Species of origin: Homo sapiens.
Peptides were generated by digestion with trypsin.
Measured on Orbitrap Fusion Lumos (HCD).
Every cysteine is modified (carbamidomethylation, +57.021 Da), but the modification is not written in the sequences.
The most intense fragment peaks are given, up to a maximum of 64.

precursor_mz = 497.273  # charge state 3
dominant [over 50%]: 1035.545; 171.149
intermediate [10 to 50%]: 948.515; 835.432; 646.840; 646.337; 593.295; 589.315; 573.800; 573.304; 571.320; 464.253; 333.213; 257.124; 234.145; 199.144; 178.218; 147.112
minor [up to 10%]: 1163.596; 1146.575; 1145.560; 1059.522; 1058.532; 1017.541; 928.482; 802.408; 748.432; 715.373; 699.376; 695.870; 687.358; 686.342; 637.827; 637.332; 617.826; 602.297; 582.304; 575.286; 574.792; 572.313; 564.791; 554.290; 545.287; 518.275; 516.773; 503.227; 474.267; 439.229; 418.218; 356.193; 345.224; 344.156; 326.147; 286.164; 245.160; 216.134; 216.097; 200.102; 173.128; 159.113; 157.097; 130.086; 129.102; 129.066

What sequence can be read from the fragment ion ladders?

The neutral mass of the precursor (m/z 497.273, 3+) is 1488.797 Da.

y-ion series, C-terminus onward, starting at 19.018 (water plus a proton):
y1 147.112: +128.094 = K
y2 234.145: +87.033 = S
y3 333.213: +99.068 = V
y4 464.253: +131.040 = M
y5 593.295: +129.042 = E
y(n) 835.432: +242.137 = a gap consistent with E + L/I, or K + N
y(n) 948.515: +113.083 = L/I
y(n) 1035.545: +87.030 = S
y(n) 1163.596: +128.051 = Q
How far from the last y ion to MH+? 326.21 = an unassigned stretch

Putting the steps together: <326.21>QSL<242.137>EMVSK. This is not a full sequence. Each L may be isoleucine.

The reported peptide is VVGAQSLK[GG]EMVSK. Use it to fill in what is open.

Gap 326.21 -> VVGA (326.195)
Gap 242.137 -> K[GG] (242.138)
Whole peptide: calculated 1488.797 Da, measured 1488.797.

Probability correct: 0.99
Annotation:
147.11 y_1+
234.15 y_2+
333.21 y_3+
464.25 y_4+
593.30 y_5+
835.43 y_6+
418.22 y_6++
948.52 y_7+
1035.55 y_8+
518.28 y_8++
1163.60 y_9+
582.30 y_9++
617.83 y_10++
646.34 y_11++
695.87 y_12++
199.14 b_2+
129.10 y_1-H2O+
130.09 y_1-NH3+
216.13 y_2-H2O+
575.29 y_5-H2O+
1017.54 y_8-H2O+
1146.58 y_9-NH3+
573.30 y_9-H2O++
573.80 y_9-NH3++
637.33 y_11-H2O++
637.83 y_11-NH3++
687.36 y_12-NH3++
171.15 a_2+
129.07 GA internal
157.10 VG internal
200.10 AQ internal
216.10 QS internal
257.12 GAQ internal
344.16 GAQS internal
356.19 VGAQ internal
503.23 K[GG]EM internal
571.32 QSLK[GG] internal
602.30 K[GG]EMV internal
646.84 y_11++ M+1